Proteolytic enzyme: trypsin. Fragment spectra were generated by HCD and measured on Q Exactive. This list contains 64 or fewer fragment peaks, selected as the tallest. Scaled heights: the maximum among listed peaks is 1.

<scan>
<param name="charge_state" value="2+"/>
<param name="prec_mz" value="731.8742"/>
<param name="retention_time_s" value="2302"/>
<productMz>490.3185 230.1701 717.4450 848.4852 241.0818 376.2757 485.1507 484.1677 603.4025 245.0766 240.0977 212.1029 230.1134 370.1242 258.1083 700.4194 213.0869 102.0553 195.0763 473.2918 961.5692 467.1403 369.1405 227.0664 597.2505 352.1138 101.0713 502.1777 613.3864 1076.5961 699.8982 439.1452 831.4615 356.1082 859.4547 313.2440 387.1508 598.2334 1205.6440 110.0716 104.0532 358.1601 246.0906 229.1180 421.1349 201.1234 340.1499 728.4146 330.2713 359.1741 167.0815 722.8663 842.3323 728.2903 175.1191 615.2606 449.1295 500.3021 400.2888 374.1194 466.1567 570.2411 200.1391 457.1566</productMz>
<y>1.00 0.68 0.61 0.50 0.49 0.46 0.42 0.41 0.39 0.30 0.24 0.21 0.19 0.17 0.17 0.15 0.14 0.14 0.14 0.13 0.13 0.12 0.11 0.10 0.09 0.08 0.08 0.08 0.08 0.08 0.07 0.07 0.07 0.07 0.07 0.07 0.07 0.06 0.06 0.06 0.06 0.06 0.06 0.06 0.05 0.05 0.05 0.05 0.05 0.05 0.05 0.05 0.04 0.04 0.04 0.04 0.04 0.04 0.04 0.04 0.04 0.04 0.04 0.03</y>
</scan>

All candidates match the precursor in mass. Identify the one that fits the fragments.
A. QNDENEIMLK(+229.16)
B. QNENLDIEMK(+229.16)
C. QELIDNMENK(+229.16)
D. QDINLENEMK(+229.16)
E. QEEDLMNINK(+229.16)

Best fit: E
Number of matched b and y ions: 1 for A, 1 for B, 4 for C, 1 for D and 12 for E.

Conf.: 99%
Fragment ions:
- y1, 376.2757
- y2, 490.3185
- y3, 603.4025
- y4, 717.4450
- y5, 848.4852
- y6, 961.5692
- y7, 1076.5961
- y8, 1205.6440
- b2, 258.1083
- b3, 387.1508
- b4, 502.1777
- b5, 615.2606
- y2-17, 473.2918
- y4-17, 700.4194
- y5-17, 831.4615
- b2-18, 240.0977
- b2-17, 241.0818
- b3-18, 369.1405
- b3-17, 370.1242
- b4-18, 484.1677
- b4-17, 485.1507
- b5-18, 597.2505
- b5-17, 598.2334
- b6-18, 728.2903
- b7-18, 842.3323
- a1, 101.0713
- a2, 230.1134
- precursor-18(2+), 722.8663
- internal DL-28, 201.1234
- internal ED-18, 227.0664
- internal DL, 229.1180
- internal ED, 245.0766
- internal MN, 246.0906
- internal EDL-18, 340.1499
- internal EED-18, 356.1082
- internal EDL, 358.1601
- internal LMN, 359.1741
- internal EED, 374.1194
- Imm-E, 102.0553
- Imm-M, 104.0532
- tag ion, 230.1701